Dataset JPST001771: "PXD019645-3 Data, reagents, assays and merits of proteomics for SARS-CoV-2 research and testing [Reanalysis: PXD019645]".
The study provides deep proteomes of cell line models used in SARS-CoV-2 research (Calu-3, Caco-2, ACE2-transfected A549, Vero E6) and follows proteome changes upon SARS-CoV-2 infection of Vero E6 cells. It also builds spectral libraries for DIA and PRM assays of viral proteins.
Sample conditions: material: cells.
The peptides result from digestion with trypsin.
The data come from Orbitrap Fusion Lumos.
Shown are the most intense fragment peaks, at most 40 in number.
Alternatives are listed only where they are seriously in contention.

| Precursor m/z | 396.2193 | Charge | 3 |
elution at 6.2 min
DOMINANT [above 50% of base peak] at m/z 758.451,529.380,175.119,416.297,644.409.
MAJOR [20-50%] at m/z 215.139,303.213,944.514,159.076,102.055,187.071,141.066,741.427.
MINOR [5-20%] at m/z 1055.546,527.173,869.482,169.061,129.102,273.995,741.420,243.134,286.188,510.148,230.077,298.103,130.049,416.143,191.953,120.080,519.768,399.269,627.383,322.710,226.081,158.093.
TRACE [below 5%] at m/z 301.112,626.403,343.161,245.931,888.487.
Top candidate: LEGENDLLKR [0.99]
Modifications: none | Monoisotopic mass: 1185.6354 Da | Precursor mass error: +0.6 ppm | Bond coverage: 7 of 9 | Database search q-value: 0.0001 | Observed mass: 1185.636 Da
Peak annotations: {"175.119": "y1 +R", "303.213": "y2 +K", "416.297": "y3 +L", "529.380": "y4 +L", "644.409": "y5 +D", "322.710": "y5++", "758.451": "y6 +N", "944.514": "y8 +GE", "243.134": "b2 +LE", "158.093": "y1-NH3", "286.188": "y2-NH3", "399.269": "y3-NH3", "626.403": "y5-H2O", "627.383": "y5-NH3", "741.427": "y6-NH3", "869.482": "y7-H2O", "1055.546": "y9-H2O", "215.139": "a2", "159.076": "int(EG-CO)", "169.061": "int(EG-H2O)", "187.071": "int(EG)", "230.077": "int(ND)", "301.112": "int(GEN)", "343.161": "int(NDL)", "416.143": "int(GEND)", "102.055": "Imm-E"}